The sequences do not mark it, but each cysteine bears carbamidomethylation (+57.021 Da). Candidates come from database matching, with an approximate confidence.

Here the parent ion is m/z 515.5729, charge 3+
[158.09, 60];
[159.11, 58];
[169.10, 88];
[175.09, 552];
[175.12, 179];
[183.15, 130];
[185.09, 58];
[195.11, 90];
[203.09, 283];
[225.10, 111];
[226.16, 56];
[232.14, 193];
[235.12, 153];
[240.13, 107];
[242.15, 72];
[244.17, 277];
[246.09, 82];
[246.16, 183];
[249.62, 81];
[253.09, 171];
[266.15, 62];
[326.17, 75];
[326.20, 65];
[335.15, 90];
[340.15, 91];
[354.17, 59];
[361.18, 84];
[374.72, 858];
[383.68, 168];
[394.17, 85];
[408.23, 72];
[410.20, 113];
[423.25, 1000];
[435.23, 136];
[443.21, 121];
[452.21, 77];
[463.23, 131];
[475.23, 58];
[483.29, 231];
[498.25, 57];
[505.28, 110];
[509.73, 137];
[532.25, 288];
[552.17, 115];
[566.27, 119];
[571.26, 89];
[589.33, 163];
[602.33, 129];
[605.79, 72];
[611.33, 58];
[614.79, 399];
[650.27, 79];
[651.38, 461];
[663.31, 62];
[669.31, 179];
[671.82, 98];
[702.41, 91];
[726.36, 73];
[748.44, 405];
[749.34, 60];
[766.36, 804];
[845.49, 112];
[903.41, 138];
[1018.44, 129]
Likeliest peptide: AMNPIDHPHGGGEGR, 0.99
Mods: none
Monoisotopic mass: 1543.6950 Da
Share of listed intensity explained: 42%
Cleavages seen: 12 of 14
Source protein: Large ribosomal subunit protein uL2 (rplB, Q5LW59)
Position in protein: 224-238
Taxon: Ruegeria pomeroyi
Termini: one end was not made by the enzyme
Residues whose order the peaks leave open: A1-M2
Fragment ions: 175.12 (y1), 232.14 (y2), 361.18 (y3), 475.23 (y5), 532.25 (y6), 669.31 (y7), 335.15 (y7²⁺), 766.36 (y8), 383.68 (y8²⁺), 903.41 (y9), 452.21 (y9²⁺), 1018.44 (y10), 509.73 (y10²⁺), 566.27 (y11²⁺), 614.79 (y12²⁺), 410.20 (y12³⁺), 671.82 (y13²⁺), 203.09 (b2), 158.09 (y1-NH3), 749.34 (y8-NH3), 443.21 (y9-H2O²⁺), 605.79 (y12-H2O²⁺), 663.31 (y13-NH3²⁺), 175.09 (a2), 326.17 (internal PID), 463.23 (internal PIDH)

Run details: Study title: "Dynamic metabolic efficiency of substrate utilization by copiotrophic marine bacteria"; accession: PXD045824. The study's record names Alteromonas macleodii and Ruegeria pomeroyi DSS-3. The sample: strain: DSS-3; material: cells; medium: acetate. The digestion used trypsin. The spectra were recorded on Orbitrap Fusion.